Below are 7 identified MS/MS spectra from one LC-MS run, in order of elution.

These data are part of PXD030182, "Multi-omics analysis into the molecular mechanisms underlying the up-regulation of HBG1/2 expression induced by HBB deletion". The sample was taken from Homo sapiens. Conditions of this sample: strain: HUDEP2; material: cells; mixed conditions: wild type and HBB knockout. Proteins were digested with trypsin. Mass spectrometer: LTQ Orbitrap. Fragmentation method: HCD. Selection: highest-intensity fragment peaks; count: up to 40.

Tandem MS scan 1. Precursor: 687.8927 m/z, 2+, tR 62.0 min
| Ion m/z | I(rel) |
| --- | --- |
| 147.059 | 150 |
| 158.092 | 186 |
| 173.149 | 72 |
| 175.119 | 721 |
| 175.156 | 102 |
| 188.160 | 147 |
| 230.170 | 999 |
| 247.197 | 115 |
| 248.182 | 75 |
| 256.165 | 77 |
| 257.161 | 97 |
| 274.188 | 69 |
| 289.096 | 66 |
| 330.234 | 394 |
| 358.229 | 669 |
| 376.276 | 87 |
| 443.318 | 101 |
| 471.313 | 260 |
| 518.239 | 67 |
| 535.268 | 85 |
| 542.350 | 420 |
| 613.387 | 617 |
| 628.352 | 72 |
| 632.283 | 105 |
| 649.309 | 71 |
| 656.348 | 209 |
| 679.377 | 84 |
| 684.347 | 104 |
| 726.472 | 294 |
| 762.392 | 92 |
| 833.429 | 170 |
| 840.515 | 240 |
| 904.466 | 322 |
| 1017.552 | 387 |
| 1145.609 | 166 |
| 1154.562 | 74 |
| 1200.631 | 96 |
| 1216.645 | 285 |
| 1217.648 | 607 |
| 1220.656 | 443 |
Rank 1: [+229.1629]-QLAALNC[+71.0371]SVR 90%
Protein match: Nuclear pore complex protein Nup50 (NUP50, Q9UKX7)
Peak labels: 158.092 is y1-NH3 | 175.119 is y1 | 230.170 is tag ion | 256.165 is LAA internal | 257.161 is y2-NH3 | 274.188 is y2 | 289.096 is NC[+71.0371] internal | 330.234 is a1 | 358.229 is b1 | 443.318 is a2 | 471.313 is b2 | 518.239 is y4-NH3 | 535.268 is y4 | 542.350 is b3 | 613.387 is b4 | 632.283 is y5-NH3 | 649.309 is y5 | 679.377 is prec-NH3++ | 726.472 is b5 | 762.392 is y6 | 833.429 is y7 | 840.515 is b6 | 904.466 is y8 | 1017.552 is y9

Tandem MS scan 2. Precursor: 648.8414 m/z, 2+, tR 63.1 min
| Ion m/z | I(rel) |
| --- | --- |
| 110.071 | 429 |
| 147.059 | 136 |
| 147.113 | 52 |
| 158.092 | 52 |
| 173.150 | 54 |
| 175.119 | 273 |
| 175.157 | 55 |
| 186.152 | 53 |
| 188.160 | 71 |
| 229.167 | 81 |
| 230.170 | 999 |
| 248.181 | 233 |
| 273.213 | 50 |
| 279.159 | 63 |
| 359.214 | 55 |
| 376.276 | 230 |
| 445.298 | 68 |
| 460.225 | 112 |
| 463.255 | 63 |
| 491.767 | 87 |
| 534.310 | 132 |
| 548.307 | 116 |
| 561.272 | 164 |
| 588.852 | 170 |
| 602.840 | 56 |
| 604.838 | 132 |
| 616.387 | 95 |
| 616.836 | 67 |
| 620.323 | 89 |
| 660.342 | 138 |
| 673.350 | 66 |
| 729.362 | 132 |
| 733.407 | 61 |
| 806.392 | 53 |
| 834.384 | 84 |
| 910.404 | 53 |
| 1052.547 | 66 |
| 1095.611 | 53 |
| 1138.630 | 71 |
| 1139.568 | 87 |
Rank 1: [+229.1629]-AGFC[+71.0371]C[+71.0371]GVIR 90%
Protein match: Leucine-rich repeat and WD repeat-containing protein 1 (LRWD1, Q9UFC0)
Peak labels: 158.092 is y1-NH3 | 175.119 is y1 | 230.170 is tag ion | 273.213 is a1 | 910.404 is b6

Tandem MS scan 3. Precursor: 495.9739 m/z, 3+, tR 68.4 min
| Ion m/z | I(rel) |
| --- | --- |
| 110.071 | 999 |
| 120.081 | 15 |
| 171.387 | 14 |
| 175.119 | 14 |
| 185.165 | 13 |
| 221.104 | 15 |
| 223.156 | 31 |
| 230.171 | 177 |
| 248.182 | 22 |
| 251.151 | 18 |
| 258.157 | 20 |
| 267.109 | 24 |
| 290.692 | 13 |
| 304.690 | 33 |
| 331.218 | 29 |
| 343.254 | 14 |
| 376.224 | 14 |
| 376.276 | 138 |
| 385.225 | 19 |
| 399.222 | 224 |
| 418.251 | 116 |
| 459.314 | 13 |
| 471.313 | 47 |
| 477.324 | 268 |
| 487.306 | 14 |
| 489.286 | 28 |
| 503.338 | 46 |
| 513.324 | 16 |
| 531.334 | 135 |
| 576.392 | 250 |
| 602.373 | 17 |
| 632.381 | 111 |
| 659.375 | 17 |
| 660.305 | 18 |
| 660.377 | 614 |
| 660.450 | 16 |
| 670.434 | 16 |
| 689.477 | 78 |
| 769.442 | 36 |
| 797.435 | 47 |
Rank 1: (tmt)-TSLEHLVTK(tmt) 99%
Modified residues: a TMT 6/10/11-plex tag on the N-terminus and a TMT 6/10/11-plex tag on K9 | Precursor error: +2.0 ppm | Bond coverage: 8 of 8 | Protein match: Kinesin-like protein KIF15 (KIF15, Q9NS87) | Order not fixed by the main ion series: none
Peak labels: 110.071 is immonium H | 223.156 is HL-CO internal | 230.171 is tag ion | 251.151 is HL internal | 267.109 is EH internal | 331.218 is b1 | 376.276 is y1 | 399.222 is b5++ | 418.251 is b2 | 459.314 is y2-H2O | 477.324 is y2 | 503.338 is a3 | 513.324 is b3-H2O | 531.334 is b3 | 576.392 is y3 | 632.381 is a4 | 660.377 is b4 | 689.477 is y4 | 769.442 is a5 | 797.435 is b5

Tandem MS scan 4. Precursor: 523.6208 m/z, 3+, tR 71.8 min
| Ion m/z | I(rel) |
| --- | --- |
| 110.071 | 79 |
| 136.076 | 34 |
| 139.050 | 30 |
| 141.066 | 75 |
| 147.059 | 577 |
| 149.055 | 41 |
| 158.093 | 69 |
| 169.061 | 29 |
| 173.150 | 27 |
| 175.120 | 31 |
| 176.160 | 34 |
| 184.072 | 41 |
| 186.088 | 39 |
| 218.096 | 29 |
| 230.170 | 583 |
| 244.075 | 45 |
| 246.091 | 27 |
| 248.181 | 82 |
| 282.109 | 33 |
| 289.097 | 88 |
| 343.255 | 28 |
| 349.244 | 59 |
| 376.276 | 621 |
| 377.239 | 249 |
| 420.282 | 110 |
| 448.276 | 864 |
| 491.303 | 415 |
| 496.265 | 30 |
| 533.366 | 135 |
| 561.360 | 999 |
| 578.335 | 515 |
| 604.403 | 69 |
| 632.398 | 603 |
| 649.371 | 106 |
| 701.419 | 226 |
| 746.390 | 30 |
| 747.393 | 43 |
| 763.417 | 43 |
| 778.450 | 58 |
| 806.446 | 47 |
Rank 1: [+229.1629]-FALAC[+71.0371]NASDK[+229.1629] 90%
Protein match: Replication factor C subunit 2 (RFC2, P35250)
Peak labels: 158.093 is NA-CO internal | 186.088 is NA internal | 218.096 is AC[+71.0371]-CO internal | 230.170 is tag ion | 246.091 is AC[+71.0371] internal | 289.097 is C[+71.0371]N internal | 349.244 is a1 | 376.276 is y1 | 377.239 is b1 | 420.282 is a2 | 448.276 is b2 | 491.303 is y2 | 533.366 is a3 | 561.360 is b3 | 578.335 is y3 | 604.403 is a4 | 632.398 is b4 | 649.371 is y4 | 746.390 is y5-NH3 | 763.417 is y5 | 778.450 is a5 | 806.446 is b5

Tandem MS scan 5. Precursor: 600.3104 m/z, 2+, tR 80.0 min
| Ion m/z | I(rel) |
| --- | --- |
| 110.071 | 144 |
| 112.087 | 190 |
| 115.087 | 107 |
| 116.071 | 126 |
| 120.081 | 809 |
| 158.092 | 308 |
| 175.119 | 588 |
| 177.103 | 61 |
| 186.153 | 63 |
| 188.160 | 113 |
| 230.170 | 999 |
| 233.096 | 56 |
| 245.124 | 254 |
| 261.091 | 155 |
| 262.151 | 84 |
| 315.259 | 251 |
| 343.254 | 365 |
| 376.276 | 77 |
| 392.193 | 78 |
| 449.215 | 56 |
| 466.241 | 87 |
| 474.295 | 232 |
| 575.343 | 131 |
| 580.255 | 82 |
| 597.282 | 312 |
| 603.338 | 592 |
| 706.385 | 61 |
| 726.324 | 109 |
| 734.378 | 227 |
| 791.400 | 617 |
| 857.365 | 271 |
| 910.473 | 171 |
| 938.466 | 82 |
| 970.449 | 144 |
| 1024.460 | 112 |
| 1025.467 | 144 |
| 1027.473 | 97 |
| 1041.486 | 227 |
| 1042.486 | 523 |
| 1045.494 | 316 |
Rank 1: (tmt)-LMEMGFSR 99%
Modified residues: a TMT 6/10/11-plex tag on the N-terminus | Precursor error: +1.8 ppm | Bond coverage: 7 of 7 | Order not fixed by the main ion series: none
Peak labels: 112.087 is immonium R-NH3 | 120.081 is immonium F | 158.092 is y1-NH3 | 175.119 is y1 | 230.170 is tag ion | 233.096 is ME-CO internal | 245.124 is y2-NH3 | 261.091 is ME internal | 262.151 is y2 | 315.259 is a1 | 343.254 is b1 | 392.193 is y3-NH3 | 449.215 is y4-NH3 | 466.241 is y4 | 474.295 is b2 | 575.343 is a3 | 580.255 is y5-NH3 | 597.282 is y5 | 603.338 is b3 | 706.385 is a4 | 726.324 is y6 | 734.378 is b4 | 791.400 is b5 | 857.365 is y7 | 910.473 is a6 | 938.466 is b6

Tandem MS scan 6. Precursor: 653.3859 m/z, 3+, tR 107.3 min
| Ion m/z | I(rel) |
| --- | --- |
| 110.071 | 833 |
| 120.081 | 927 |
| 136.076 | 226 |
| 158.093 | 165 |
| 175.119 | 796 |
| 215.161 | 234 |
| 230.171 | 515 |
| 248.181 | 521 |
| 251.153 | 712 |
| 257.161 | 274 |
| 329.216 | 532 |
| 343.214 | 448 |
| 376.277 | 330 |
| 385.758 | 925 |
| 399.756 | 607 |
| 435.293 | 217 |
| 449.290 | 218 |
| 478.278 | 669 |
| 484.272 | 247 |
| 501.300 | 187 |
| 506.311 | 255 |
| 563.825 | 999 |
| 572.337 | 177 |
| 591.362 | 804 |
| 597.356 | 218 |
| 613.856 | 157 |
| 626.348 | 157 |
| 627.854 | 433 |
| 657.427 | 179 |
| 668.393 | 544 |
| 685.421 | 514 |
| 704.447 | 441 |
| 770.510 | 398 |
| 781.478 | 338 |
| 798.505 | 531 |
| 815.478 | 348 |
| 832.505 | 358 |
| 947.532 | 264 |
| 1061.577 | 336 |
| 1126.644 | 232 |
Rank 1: (tmt)-RDLALVNDQLLGFVR 99%
Modified residues: a TMT 6/10/11-plex tag on the N-terminus | Precursor error: +2.4 ppm | Bond coverage: 10 of 14 | Protein match: Sister chromatid cohesion protein PDS5 homolog A (PDS5A, Q29RF7) | Order not fixed by the main ion series: R1-D2, L3-A4, G12-V14
Peak labels: 120.081 is immonium F | 158.093 is y1-NH3 | 175.119 is y1 | 230.171 is tag ion | 251.153 is b2++ | 257.161 is y2-NH3 | 343.214 is b4++ | 399.756 is b5++ | 449.290 is b6++ | 478.278 is y4 | 484.272 is b2-NH3 | 501.300 is b2 | 506.311 is b7++ | 563.825 is b8++ | 591.362 is y5 | 597.356 is b3-NH3 | 627.854 is b9++ | 657.427 is a4 | 668.393 is b4-NH3 | 685.421 is b4 | 704.447 is y6 | 770.510 is a5 | 781.478 is b5-NH3 | 798.505 is b5 | 815.478 is y7-NH3 | 832.505 is y7 | 947.532 is y8 | 1061.577 is y9 | 1126.644 is b8

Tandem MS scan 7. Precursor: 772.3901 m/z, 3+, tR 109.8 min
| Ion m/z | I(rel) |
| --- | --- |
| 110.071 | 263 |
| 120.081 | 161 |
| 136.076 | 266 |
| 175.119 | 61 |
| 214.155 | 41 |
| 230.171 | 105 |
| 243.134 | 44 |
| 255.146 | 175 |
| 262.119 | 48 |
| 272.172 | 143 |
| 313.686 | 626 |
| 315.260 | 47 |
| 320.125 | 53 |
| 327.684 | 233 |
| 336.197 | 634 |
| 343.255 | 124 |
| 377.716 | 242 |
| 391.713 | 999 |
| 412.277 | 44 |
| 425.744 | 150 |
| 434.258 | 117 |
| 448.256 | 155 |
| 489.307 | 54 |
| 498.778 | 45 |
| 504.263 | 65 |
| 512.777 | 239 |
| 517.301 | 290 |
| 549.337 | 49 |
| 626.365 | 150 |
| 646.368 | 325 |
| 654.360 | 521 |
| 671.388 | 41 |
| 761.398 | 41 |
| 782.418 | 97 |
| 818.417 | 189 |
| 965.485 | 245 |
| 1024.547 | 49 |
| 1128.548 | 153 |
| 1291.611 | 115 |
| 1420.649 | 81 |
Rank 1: [+229.1629]-IC[+71.0371]HQIEYYFGDFNLPR 90%
Protein match: Lupus La protein (SSB, P05455)
Peak labels: 110.071 is immonium H | 120.081 is immonium F | 136.076 is immonium Y | 175.119 is y1 | 230.171 is tag ion | 243.134 is IE internal | 255.146 is y2-NH3 | 262.119 is FN internal | 272.172 is y2 | 315.260 is a1 | 320.125 is FGD internal | 327.684 is b3++ | 343.255 is b1 | 391.713 is b4++ | 448.256 is b5++ | 489.307 is a2 | 504.263 is b6-NH3++ | 512.777 is b6++ | 517.301 is b2 | 626.365 is a3 | 646.368 is y5 | 654.360 is b3 | 761.398 is y6 | 782.418 is b4 | 818.417 is y7 | 965.485 is y8 | 1024.547 is b6 | 1128.548 is y9 | 1291.611 is y10 | 1420.649 is y11